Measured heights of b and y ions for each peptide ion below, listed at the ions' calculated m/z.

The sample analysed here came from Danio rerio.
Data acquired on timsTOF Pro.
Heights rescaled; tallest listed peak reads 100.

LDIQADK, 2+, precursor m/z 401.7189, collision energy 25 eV
#1 262.140;44 y2
#2 333.177;71 y3
#3 342.202;51 b3
#4 461.235;78 y4
#5 470.261;96 b4
#6 574.320;100 y5
#7 656.325;60 b6
#8 689.346;73 y6

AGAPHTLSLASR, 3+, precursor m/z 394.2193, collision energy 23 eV
#1 262.151;18 y2
#2 268.135;31 b6++
#3 333.188;48 y3
#4 374.222;16 y7++
#5 424.735;16 b9++
#6 434.215;4 b5
#7 442.751;48 y8++
#8 446.272;16 y4
#9 460.253;9 b10++
#10 491.277;100 y9++
#11 526.796;10 y10++
#12 533.304;27 y5
#13 535.262;4 b6
#14 555.307;30 y11++
#15 646.388;31 y6
#16 648.346;24 b7
#17 735.378;19 b8
#18 747.436;46 y7
#19 884.495;15 y8
#20 981.548;8 y9

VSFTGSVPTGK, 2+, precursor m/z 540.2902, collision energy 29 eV
#1 305.182;46 y3
#2 334.176;51 b3
#3 402.235;100 y4
#4 435.224;74 b4
#5 492.245;27 b5
#6 501.303;86 y5
#7 588.335;38 y6
#8 645.357;86 y7
#9 678.346;32 b7
#10 746.404;23 y8
#11 775.398;17 b8
#12 876.446;17 b9
#13 893.473;27 y9
#14 980.505;47 y10

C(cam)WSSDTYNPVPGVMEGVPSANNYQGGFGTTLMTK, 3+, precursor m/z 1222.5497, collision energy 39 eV
#1 379.201;79 y3
#2 492.285;64 y4
#3 593.333;58 y5
#4 652.321;64 y12++
#5 694.380;100 y6
#6 751.402;77 y7
#7 766.364;17 y14++
#8 801.883;77 y15++
#9 893.925;100 y17++
#10 900.319;75 b7
#11 943.459;58 y18++
#12 955.492;72 y9
#13 971.970;77 y19++
#14 1012.513;45 y10
#15 1014.362;23 b8
#16 1036.491;83 y20++
#17 1102.012;75 y21++
#18 1111.415;17 b9
#19 1210.483;66 b10
#20 1228.583;83 y24++
#21 1689.790;17 y16

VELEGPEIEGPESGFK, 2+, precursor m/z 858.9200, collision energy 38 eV
#1 229.118;60 b2
#2 342.202;76 b3
#3 351.203;29 y3
#4 438.235;47 y4
#5 471.245;38 b4
#6 528.266;100 b5
#7 625.319;70 b6
#8 664.330;51 y6
#9 721.352;66 y7
#10 850.394;52 y8
#11 867.446;42 b8
#12 963.478;38 y9
#13 996.488;23 b9
#14 1189.573;20 y11
#15 1246.595;25 y12
#16 1375.638;34 y13
#17 1488.722;23 y14

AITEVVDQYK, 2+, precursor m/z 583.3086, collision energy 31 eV
#1 286.176;55 b3
#2 310.176;29 y2
#3 415.219;48 b4
#4 438.235;57 y3
#5 553.262;61 y4
#6 652.330;74 y5
#7 751.398;100 y6
#8 856.441;33 b8
#9 880.441;25 y7
#10 981.489;47 y8
#11 1094.573;34 y9

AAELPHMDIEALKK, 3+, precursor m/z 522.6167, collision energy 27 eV
#1 272.124;18 b3
#2 275.208;31 y2
#3 388.292;41 y3
#4 408.745;43 y7++
#5 459.329;83 y4
#6 474.265;38 y8++
#7 489.739;23 b9++
#8 542.795;83 y9++
#9 554.261;20 b10++
#10 588.372;8 y5
#11 589.779;42 b11++
#12 591.321;100 y10++
#13 619.320;30 b6
#14 647.863;33 y11++
#15 701.456;23 y6
#16 712.384;24 y12++
#17 747.903;23 y13++
#18 816.483;27 y7
#19 947.523;29 y8
#20 1084.582;17 y9
#21 1107.514;27 b10
#22 1181.635;33 y10

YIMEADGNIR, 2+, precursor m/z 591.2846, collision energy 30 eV
#1 277.155;53 b2
#2 402.246;6 y3
#3 408.195;13 b3
#4 459.267;39 y4
#5 537.238;35 b4
#6 574.294;58 y5
#7 645.331;100 y6
#8 774.374;56 y7
#9 780.323;16 b7
#10 905.415;89 y8
#11 1018.499;19 y9